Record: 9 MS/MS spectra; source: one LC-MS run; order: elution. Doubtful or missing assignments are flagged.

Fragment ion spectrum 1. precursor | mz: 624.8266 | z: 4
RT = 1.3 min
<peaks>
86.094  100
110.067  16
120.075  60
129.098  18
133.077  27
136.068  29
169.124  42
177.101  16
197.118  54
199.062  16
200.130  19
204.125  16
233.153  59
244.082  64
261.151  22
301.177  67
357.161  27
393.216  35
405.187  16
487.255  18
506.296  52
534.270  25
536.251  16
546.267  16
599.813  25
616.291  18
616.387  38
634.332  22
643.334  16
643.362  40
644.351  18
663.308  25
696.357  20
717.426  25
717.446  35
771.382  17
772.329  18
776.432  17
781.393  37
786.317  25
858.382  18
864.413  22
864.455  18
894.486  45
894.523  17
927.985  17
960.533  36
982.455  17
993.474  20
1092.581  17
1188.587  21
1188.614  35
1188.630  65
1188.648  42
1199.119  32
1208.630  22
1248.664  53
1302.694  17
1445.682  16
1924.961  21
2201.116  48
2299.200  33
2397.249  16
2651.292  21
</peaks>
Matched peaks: 86.094: imm. L/I; 197.118: y3 2+; 643.362: y5; 696.357: y17 3+; 776.432: y13 2+; 960.533: y8; 1188.630: y10; 2299.200: y19
Top hit: VPVIYEENHLLPMGFIHLAFR with an M+1 precursor 0.55; or VPVIYEEN[Deamidated]HLLPMGFIHLAFR 0.10; or other 0.35

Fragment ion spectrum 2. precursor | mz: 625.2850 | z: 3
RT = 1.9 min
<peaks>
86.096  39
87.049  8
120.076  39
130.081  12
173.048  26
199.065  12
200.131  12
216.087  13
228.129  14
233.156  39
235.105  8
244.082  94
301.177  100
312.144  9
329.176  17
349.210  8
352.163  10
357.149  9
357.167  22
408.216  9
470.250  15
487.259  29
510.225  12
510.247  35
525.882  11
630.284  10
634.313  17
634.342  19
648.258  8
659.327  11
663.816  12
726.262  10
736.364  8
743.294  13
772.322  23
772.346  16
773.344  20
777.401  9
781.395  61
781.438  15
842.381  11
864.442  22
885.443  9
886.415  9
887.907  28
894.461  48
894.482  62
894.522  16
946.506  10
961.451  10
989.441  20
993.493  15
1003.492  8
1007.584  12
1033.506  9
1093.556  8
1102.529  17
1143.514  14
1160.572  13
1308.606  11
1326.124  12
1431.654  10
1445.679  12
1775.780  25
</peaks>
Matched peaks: 86.096: imm. L/I; 510.247: y4; 772.346: y6; 842.381: b7; 885.443: y7; 887.907: y14 2+; 961.451: a8; 989.441: b8; 1102.529: b9; 1143.514: y9-NH3; 1160.572: y9
Top hit: VN[Deamidated]NTHFQFLFDFGMR 0.40; or VNNTHFQ[Deamidated]FLFDFGMR 0.25; or VNN[Deamidated]THFQFLFDFGMR 0.20

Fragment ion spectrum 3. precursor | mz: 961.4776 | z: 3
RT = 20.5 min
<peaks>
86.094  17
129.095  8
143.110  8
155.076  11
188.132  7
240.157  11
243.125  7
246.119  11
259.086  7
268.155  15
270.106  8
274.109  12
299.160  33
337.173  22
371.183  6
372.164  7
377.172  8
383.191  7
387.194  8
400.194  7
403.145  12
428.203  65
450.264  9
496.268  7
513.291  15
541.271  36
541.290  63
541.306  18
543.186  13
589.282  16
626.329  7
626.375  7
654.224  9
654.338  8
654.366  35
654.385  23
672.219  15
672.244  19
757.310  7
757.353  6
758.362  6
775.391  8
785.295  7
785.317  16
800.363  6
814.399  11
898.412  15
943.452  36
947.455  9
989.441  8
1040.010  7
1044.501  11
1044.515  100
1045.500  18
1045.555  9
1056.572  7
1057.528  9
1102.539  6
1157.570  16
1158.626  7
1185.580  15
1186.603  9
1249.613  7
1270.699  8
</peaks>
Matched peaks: 86.094: imm. L/I; 270.106: int. PGD; 383.191: int. IPGD; 403.145: int. SGEE; 541.290: b4; 654.366: int. PGLC[Carbamidomethyl]LI; 654.385: b5; 814.399: b6; 943.452: b7; 947.455: y9; 1044.515: y10; 1185.580: b9; 1270.699: y12
Top hit: [Carbamidomethyl]-LQEIIC[Carbamidomethyl]EIEPGLC[Carbamidomethyl]LIPGDSGEEILK 0.40; or other 0.60

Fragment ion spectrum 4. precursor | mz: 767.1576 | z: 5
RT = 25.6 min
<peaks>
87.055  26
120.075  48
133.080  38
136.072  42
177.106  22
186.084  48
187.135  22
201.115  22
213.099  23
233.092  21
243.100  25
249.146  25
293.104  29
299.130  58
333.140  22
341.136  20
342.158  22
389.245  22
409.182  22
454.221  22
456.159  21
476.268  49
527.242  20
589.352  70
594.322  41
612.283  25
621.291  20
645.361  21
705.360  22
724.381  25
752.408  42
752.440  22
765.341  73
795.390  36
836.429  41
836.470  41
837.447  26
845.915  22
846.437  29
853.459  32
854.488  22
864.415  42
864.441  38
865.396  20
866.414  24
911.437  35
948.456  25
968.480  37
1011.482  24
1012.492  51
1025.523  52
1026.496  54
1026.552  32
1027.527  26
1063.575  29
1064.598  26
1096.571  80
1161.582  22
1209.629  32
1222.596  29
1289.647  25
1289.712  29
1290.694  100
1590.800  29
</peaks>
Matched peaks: 87.055: imm. N; 136.072: imm. Y; 409.182: int. GVHD; 594.322: y4; 612.283: b11-NH3 2+; 705.360: y5-H2O; 765.341: b7; 795.390: y13 2+; 836.470: y6; 845.915: y14 2+; 864.415: b8; 911.437: y15 2+; 1011.482: b9; 1012.492: y17 2+; 1063.575: y8; 1222.596: b11-H2O
Top hit: IGVHDNEVFQTLYYEAMMTGQN[Deamidated]PENLIEQYRK 0.45; or IGVHDNEVFQTLYYEAMMTGQ[Deamidated]NPENLIEQYRK 0.30; or IGVHDNEVFQTLYYEAMMTGQNPEN[Deamidated]LIEQYRK 0.10; or other 0.15

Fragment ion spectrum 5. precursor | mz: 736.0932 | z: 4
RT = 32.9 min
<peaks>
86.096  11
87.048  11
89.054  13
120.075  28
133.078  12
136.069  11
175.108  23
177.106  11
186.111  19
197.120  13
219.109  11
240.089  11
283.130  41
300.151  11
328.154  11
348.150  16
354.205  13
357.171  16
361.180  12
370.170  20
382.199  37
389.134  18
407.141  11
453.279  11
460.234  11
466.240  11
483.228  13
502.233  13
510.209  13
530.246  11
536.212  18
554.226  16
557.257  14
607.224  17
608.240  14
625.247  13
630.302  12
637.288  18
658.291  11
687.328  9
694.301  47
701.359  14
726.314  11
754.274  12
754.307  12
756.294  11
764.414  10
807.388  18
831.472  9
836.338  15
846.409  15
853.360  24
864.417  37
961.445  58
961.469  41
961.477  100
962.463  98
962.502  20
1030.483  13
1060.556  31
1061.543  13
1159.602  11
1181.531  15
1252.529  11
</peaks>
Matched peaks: 86.096: imm. L/I; 370.170: y3-NH3; 536.212: b4-H2O; 554.226: b4; 608.240: b5-NH3; 637.288: y5; 754.307: b6; 807.388: y7; 836.338: b7-NH3; 846.409: y8-H2O; 853.360: b7; 864.417: y8; 961.477: y9; 1060.556: y10; 1159.602: y11; 1181.531: b10; 1252.529: b11
Top hit: ENYFAEVEQAAFTPANVVPGIGYSPDR 0.90
Chemical formula: C133H193N33O43
Bond coverage: 11 of 26

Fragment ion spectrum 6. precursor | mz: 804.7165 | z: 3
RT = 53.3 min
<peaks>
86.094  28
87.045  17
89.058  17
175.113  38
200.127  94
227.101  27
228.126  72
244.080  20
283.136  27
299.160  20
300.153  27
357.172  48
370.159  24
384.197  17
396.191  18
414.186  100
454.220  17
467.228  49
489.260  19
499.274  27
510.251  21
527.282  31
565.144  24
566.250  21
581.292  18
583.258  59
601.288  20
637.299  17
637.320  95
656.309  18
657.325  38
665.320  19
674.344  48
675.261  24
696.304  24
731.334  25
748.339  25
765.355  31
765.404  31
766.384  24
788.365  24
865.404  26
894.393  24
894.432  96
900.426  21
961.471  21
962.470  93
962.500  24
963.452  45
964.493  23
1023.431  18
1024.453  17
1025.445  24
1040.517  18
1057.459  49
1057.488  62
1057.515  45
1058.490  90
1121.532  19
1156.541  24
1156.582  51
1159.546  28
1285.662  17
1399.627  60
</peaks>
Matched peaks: 86.094: imm. L/I; 396.191: b4-H2O; 467.228: y3; 527.282: b5; 637.320: y5; 674.344: b6; 765.404: y6; 894.432: y7; 1057.488: y8; 1121.532: y18 2+; 1156.582: y9; 1399.627: y11
Top hit: GLAD[Carbamidomethyl]IFPEINEVYEQGLYER 0.40; or [Carbamidomethyl]-GLADIFPEINEVYEQGLYER 0.20; or other 0.40

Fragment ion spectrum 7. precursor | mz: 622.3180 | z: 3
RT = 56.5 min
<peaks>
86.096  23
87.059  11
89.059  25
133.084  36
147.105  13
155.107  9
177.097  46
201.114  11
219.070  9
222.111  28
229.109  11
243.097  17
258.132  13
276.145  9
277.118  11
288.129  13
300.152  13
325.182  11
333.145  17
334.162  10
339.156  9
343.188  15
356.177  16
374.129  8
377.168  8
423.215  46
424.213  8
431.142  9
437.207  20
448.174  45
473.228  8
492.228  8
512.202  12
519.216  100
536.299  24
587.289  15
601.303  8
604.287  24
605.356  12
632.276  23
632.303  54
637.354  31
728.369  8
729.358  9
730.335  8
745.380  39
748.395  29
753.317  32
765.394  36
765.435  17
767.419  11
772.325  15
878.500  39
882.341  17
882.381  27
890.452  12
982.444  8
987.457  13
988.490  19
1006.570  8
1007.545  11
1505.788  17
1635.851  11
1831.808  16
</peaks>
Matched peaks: 86.096: imm. L/I; 300.152: int. DAL; 423.215: y3; 448.174: b3; 519.216: b4; 536.299: y4; 632.303: b5; 637.354: y5; 728.369: b6-NH3; 745.380: b6; 748.395: y6-NH3; 878.500: y7; 1006.570: y8
Top hit: [Carbamidomethyl]-FQDALINQIQTIFEK 0.75; or other 0.25

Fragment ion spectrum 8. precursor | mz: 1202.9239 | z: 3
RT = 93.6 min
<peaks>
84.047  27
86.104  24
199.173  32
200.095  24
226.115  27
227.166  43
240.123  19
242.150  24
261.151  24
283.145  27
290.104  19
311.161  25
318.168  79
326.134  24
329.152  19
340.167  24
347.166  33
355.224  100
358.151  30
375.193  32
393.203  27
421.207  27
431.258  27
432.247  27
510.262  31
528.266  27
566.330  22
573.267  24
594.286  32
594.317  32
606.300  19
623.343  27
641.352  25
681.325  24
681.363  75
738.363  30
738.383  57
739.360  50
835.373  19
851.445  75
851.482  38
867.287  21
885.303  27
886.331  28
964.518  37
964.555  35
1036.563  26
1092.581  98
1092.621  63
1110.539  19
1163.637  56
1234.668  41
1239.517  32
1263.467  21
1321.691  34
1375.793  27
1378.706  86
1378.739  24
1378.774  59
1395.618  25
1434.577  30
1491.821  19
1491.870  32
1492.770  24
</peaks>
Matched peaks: 242.150: int. GAI; 261.151: y2; 421.207: int. LGSY; 431.258: y4; 566.330: b5; 594.317: y5; 681.363: y6; 738.383: y7; 851.445: b9; 964.555: y9; 1092.621: y11; 1110.539: b12; 1163.637: y12; 1234.668: y13; 1321.691: y14; 1378.706: y30 2+; 1378.739: y15; 1395.618: b15-H2O; 1491.821: y16
Top hit: LIQPNNGGGGSN[Deamidated]ESSGFGLGSAILGSAAGAILGSYIGNK 0.35; or LIQPNNGGGGSNESSGFGLGSAILGSAAGAILGSYIGNK with an M+1 precursor 0.25; or LIQPNN[Deamidated]GGGGSNESSGFGLGSAILGSAAGAILGSYIGNK 0.20; or other 0.20

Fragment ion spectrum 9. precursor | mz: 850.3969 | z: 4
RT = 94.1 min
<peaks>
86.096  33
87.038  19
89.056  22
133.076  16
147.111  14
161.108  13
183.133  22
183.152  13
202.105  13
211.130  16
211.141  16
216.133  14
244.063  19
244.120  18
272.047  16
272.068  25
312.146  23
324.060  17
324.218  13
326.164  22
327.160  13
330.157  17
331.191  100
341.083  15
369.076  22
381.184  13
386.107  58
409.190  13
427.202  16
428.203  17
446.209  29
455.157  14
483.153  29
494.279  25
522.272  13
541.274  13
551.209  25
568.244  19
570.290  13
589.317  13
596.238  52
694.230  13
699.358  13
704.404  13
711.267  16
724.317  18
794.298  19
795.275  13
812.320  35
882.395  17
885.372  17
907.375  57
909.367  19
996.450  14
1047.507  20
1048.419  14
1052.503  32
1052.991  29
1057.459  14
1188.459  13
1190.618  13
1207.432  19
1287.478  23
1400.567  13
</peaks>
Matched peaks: 86.096: imm. L/I; 147.111: y1; 216.133: y2-H2O; 272.068: b2; 331.191: y3; 369.076: b3-NH3; 381.184: int. SGVH; 386.107: b3; 428.203: y4-H2O; 483.153: b4; 568.244: a5; 596.238: b5; 694.230: b6-NH3; 711.267: b6; 794.298: b7-H2O; 795.275: b7-NH3; 812.320: b7; 885.372: y7; 907.375: b8-H2O; 996.450: b9; 1052.503: y19 2+; 1057.459: y9; 1287.478: y11; 1400.567: y12
Top hit: C[Carbamidomethyl]Q[Ammonia-loss]NPIDTLASVLPLISGVHLDDGDEYFDPSK 0.30; or C[Carbamidomethyl]QN[Ammonia-loss]PIDTLASVLPLISGVHLDDGDEYFDPSK 0.10; or other 0.60

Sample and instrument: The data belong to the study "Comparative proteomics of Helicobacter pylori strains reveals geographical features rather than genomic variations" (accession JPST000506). Conditions of this sample: organism: Helicobacter pylori. Digestion was done with trypsin.